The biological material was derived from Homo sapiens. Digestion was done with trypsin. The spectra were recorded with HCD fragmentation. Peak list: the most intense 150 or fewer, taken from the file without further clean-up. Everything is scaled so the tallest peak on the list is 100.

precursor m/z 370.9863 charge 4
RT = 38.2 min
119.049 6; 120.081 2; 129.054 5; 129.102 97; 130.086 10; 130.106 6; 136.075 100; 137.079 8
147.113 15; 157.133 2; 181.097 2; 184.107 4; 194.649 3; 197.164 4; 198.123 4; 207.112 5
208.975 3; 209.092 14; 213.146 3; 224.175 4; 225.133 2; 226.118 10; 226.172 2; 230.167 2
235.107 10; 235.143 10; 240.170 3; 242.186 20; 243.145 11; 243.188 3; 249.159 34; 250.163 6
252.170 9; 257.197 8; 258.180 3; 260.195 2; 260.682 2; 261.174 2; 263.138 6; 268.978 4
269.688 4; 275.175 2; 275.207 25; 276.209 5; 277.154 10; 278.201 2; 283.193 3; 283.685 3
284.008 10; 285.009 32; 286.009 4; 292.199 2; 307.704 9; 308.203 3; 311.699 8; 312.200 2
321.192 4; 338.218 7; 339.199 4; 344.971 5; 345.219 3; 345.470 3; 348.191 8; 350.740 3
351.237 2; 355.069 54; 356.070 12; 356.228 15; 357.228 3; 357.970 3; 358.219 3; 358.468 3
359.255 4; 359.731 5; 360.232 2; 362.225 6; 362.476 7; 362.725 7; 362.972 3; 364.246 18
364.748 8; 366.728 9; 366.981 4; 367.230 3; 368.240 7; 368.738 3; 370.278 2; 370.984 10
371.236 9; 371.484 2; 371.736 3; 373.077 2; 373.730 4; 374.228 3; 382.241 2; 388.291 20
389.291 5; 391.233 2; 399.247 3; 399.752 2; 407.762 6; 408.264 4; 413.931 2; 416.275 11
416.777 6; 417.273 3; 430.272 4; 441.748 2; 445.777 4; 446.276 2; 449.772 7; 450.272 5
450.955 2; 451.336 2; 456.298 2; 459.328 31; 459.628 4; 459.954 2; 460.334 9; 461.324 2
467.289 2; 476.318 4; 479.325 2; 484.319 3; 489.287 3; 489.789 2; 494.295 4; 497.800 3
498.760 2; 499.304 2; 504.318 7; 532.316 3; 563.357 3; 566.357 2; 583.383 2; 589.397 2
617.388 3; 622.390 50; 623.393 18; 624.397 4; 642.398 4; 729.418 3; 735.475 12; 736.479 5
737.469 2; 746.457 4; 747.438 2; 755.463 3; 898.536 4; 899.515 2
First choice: NKIKVYIYALKK (99%)
PTMs: none | Formula: C72H121N17O16 | Monoisotopic mass: 1479.9177 Da | Error: -1.1 ppm | Share of listed intensity explained: 64% | Cleavages seen: 11 of 11 | Protein match: Exostosin-2 (EXT2, Q93063) | Position in protein: 102-113
Peak annotations: {"129.102": "y1-H2O", "130.086": "y1-NH3", "130.106": "y1-H2O M+1", "136.075": "immonium Y", "137.079": "immonium Y M+1", "147.113": "y1", "194.649": "y3(2+)", "207.112": "internal YA-CO", "225.133": "b2-H2O", "226.118": "b2-NH3", "230.167": "y4(2+)", "235.107": "internal YA", "235.143": "internal VY-CO", "242.186": "internal KI", "243.145": "b2", "243.188": "internal KI M+1", "249.159": "internal YI-CO", "250.163": "internal YI-CO M+1", "257.197": "y2-H2O", "258.180": "y2-NH3", "263.138": "internal VY", "275.207": "y2", "276.209": "y2 M+1", "277.154": "internal YI", "283.193": "b5-H2O(2+)", "283.685": "b5-NH3(2+)", "292.199": "b5(2+)", "311.699": "y5(2+)", "312.200": "y5(2+) M+1", "338.218": "b3-H2O", "339.199": "b3-NH3", "348.191": "internal IYA", "356.228": "b3", "357.228": "b3 M+1", "359.731": "y6-NH3(2+)", "360.232": "y6-NH3(2+) M+1", "366.728": "parent-NH3(4+)", "366.981": "parent-NH3(4+) M+1", "367.230": "parent-NH3(4+) M+2", "368.240": "y6(2+)", "368.738": "y6(2+) M+1", "370.278": "y3-H2O", "370.984": "parent(4+)", "371.236": "parent(4+) M+1", "371.484": "parent(4+) M+2", "371.736": "parent(4+) M+3", "373.730": "b6(2+)", "374.228": "b6(2+) M+1", "388.291": "y3", "389.291": "y3 M+1", "391.233": "internal KVY", "430.272": "b7(2+)", "449.772": "y7(2+)", "450.272": "y7(2+) M+1", "456.298": "y11(3+)", "459.328": "y4", "460.334": "y4 M+1", "484.319": "b4", "499.304": "y8(2+)", "504.318": "internal IKVY", "563.357": "y9(2+)", "622.390": "y5", "623.393": "y5 M+1", "624.397": "y5 M+2", "735.475": "y6", "736.479": "y6 M+1", "746.457": "b6", "898.536": "y7"}